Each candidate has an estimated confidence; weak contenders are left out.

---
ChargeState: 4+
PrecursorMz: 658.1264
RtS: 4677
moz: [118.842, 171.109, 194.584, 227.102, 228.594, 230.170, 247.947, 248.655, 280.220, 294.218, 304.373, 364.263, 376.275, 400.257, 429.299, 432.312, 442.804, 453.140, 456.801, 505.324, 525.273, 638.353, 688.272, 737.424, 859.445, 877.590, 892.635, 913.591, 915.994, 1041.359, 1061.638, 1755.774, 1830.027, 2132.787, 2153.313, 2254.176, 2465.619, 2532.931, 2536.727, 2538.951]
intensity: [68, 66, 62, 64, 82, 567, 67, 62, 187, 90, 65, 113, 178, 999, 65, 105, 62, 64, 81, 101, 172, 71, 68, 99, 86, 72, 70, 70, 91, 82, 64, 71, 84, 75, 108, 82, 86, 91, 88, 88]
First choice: [+229.1629]-K[+229.1629]PDLPPFARPEADVLC[+45.9877]K[+229.1629] (secure)
Mods: a TMT 6/10/11-plex tag on the N-terminus, a TMT 6/10/11-plex tag on K1, methylthio (MMTS) blocking on C16 and a TMT 6/10/11-plex tag on K17; Theoretical neutral mass: 2628.4740 Da; Mass error: +0.9 ppm; Protein: Albumin (ALB, P49065); Position in protein: 133-149; Species: Oryctolagus cuniculus; Precursor neutral mass: 2628.476 Da; Specificity: one end was not made by the enzyme; Stretches of unproven order: P2-D3, P6-D13
Ions assigned:
227.102,int. PE
230.170,tag ion
294.218,b1++
376.275,y1
400.257,b3++
456.801,b4++
505.324,b5++
525.273,y2
638.353,y3
737.424,y4
859.445,y13++
915.994,y14++

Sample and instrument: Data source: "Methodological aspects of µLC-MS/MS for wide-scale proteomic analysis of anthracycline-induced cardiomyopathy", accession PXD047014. Species sampled: Oryctolagus cuniculus. Experimental condition: strain: New Zealand White; material: left ventricular myocardium; tmt channels: daunorubicin-treated and saline control, 3 animals each. Digestion of the proteins employed trypsin. MS instrument: Q Exactive | fragmentation: HCD.